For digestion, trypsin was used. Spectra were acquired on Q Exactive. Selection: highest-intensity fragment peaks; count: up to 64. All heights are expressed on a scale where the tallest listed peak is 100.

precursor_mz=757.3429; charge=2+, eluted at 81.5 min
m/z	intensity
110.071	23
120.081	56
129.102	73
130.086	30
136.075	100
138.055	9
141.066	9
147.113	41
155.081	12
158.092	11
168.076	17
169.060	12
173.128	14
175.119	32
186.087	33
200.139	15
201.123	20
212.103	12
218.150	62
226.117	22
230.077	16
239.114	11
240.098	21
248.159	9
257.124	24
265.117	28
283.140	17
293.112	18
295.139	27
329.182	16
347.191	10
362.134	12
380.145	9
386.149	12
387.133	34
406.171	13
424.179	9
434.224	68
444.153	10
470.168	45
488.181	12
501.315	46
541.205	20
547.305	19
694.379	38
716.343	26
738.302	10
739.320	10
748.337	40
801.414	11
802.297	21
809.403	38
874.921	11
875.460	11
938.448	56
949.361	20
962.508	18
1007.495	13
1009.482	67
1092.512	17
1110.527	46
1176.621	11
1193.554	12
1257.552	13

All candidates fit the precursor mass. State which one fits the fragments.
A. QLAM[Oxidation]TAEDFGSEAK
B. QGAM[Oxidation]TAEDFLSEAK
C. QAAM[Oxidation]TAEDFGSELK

B.

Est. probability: 0.99
Assignments: imm(F) (120.081); y1-H2O (129.102); y1-NH3 (130.086); y1 (147.113); a2 (158.092); b2-H2O (168.076); b2-NH3 (169.060); b2 (186.087); y2-H2O (200.139); y2-NH3 (201.123); y2 (218.150); b3-H2O (239.114); b3-NH3 (240.098); b3 (257.124); y3-H2O (329.182); y3 (347.191); b4-H2O (386.149); b4-NH3 (387.133); y4 (434.224); b5-NH3 (488.181); y5 (547.305); y6 (694.379); p-H2O++ (748.337); b8-H2O (802.297); y7 (809.403); y8 (938.448); y9 (1009.482); y10-H2O (1092.512); y10 (1110.527)